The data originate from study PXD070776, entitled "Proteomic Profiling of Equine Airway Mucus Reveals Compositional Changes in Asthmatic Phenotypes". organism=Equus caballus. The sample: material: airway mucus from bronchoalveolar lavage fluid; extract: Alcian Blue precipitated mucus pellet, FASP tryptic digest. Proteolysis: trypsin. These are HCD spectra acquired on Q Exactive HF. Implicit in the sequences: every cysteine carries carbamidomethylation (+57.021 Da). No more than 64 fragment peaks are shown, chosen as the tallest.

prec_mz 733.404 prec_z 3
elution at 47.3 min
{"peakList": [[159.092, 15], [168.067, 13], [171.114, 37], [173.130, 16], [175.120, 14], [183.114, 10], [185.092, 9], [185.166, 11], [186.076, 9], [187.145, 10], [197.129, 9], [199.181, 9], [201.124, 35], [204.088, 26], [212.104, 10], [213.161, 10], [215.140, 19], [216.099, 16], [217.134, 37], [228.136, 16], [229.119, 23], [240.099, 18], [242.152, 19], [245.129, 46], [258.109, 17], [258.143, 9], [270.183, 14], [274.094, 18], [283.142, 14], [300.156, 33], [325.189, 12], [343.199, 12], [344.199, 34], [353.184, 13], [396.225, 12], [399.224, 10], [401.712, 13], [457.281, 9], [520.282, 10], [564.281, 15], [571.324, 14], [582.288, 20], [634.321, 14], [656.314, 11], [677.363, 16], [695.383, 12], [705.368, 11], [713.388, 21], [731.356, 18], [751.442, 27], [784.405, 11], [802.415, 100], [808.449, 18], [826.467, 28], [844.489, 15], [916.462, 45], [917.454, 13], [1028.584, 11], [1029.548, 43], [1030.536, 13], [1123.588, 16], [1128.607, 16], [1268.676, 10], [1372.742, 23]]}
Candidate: EQLQTLIPFVLNPANLMEK (prob. 99%)
Mods: none
Molecular formula: C100H164N24O29S
Theoretical neutral mass: 2197.1817 Da
Share of listed intensity explained: 46%
Bond coverage: 10 of 18
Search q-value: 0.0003
Labelled peaks: 802.415: y7; 916.462: y8; 1029.548: y9; 344.199: internal-PFV; 826.467: b7; 1372.742: y12; 713.388: b6; 582.288: b5-H2O; 240.099: b2-H2O; 808.449: b7-H2O; 258.109: b2; 1128.607: y10; 283.142: internal-NPA; 634.321: y5; 571.324: internal-PFVLN; 353.184: y6++; 401.712: y7++; 325.189: internal-LNP; 343.199: a3; 695.383: b6-H2O; 396.225: internal-LNPA; 705.368: y6; 656.314: internal-PANLME; 784.405: y7-H2O; 520.282: y4; 258.143: y2-H2O; 457.281: internal-IPFV